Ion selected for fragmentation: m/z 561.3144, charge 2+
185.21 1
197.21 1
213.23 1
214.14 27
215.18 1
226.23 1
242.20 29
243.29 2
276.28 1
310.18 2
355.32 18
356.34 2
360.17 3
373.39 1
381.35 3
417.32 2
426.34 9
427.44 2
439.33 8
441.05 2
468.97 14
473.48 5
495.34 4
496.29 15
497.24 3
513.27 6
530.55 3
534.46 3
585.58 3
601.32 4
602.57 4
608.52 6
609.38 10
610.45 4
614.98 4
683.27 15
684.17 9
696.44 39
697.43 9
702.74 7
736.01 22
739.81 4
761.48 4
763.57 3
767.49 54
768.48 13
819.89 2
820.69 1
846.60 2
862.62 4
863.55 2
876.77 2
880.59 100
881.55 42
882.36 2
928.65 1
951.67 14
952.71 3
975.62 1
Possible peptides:
1. (+57.02)-LALASLGYEK | medium
Neutral mass: 1120.614 Da
Peak assignments: {"a2+": 214.14, "b2+": 242.20, "y2+": 276.28, "b3+": 355.32, "b3+ isotope": 356.34, "b4+": 426.34, "b4+ isotope": 427.44, "y3+": 439.33, "y8++": 441.05, "b5-H2O+": 495.34, "y4+": 496.29, "y4+ isotope": 497.24, "b5+": 513.27, "b6-H2O+": 608.52, "y5+": 609.38, "y5+ isotope": 610.45, "y6+": 696.44, "y6+ isotope": 697.43, "y7+": 767.49, "y7+ isotope": 768.48, "y8-H2O+": 862.62, "y8+": 880.59, "y8+ isotope": 881.55, "y9+": 951.67, "y9+ isotope": 952.71, "b9+": 975.62}

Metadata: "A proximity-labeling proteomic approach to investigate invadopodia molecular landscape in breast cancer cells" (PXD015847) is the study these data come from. The sample originates from Homo sapiens. Sample conditions: strain: MDA-MB-231; material: cells; extract: avidin pulldown of biotinylated proteins. The protease used was trypsin. For these measurements the instrument was LTQ Orbitrap Velos. Fragment tolerance: 0.5 m/z.